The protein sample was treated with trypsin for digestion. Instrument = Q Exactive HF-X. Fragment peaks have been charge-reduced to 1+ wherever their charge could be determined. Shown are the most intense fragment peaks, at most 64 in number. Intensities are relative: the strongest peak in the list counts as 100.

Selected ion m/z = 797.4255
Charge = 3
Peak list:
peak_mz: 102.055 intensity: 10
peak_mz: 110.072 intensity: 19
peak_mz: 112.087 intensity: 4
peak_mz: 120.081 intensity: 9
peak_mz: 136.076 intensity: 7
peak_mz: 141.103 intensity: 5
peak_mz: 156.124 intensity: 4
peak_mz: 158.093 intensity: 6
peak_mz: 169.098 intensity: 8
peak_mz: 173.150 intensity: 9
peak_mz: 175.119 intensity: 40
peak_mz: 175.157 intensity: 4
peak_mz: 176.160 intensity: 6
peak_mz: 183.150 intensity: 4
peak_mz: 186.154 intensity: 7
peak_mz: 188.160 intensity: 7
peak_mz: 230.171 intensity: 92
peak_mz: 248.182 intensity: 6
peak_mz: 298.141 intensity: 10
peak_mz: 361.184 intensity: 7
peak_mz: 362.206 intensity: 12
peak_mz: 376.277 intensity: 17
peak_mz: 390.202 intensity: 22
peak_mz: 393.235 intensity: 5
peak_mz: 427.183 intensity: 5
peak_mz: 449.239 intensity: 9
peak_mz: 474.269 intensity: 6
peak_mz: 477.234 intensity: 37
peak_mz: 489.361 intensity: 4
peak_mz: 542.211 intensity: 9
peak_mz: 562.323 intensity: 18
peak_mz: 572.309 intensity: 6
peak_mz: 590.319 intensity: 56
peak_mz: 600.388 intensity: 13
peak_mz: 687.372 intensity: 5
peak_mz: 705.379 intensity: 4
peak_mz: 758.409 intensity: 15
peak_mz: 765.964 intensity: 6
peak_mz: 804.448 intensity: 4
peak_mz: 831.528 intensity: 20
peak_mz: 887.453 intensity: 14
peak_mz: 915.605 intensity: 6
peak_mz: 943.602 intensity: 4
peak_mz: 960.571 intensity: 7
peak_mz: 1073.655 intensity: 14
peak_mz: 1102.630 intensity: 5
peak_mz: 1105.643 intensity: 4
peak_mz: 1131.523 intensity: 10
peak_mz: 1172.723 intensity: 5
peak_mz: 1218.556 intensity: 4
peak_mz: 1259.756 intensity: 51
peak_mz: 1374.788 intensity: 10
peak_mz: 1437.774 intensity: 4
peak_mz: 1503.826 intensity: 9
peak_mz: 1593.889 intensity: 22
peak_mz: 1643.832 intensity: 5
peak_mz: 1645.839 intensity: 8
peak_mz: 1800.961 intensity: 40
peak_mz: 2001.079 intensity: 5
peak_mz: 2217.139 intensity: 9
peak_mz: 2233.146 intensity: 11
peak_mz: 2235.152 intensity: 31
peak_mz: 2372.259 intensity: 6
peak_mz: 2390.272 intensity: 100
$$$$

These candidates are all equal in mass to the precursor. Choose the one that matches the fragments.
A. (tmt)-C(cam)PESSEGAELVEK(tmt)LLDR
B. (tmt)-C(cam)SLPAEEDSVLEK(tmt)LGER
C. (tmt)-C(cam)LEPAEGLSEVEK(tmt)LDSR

The answer is B. b and y ions matched: 3 for A, 20 for B and 3 for C.

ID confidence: near certain, 99%
Annotated peaks: 175.119 [y1], 361.184 [y3], 474.269 [y4], 831.528 [y5], 960.571 [y6], 1073.655 [y7], 1172.723 [y8], 1259.756 [y9], 1374.788 [y10], 1503.826 [y11], 1800.961 [y14], 2001.079 [y16], 390.202 [b1], 477.234 [b2], 590.319 [b3], 687.372 [b4], 758.409 [b5], 887.453 [b6], 1131.523 [b8], 1218.556 [b9], 158.093 [y1-NH3], 572.309 [b3-H2O], 362.206 [a1], 449.239 [a2], 562.323 [a3], 2390.272 [prec], 141.103 [int(PA-CO)], 169.098 [int(PA)], 298.141 [int(PAE)], 427.183 [int(PAEE)], 542.211 [int(PAEED)], 102.055 [immonium E], 112.087 [immonium R-NH3], 230.171 [cleaved tag]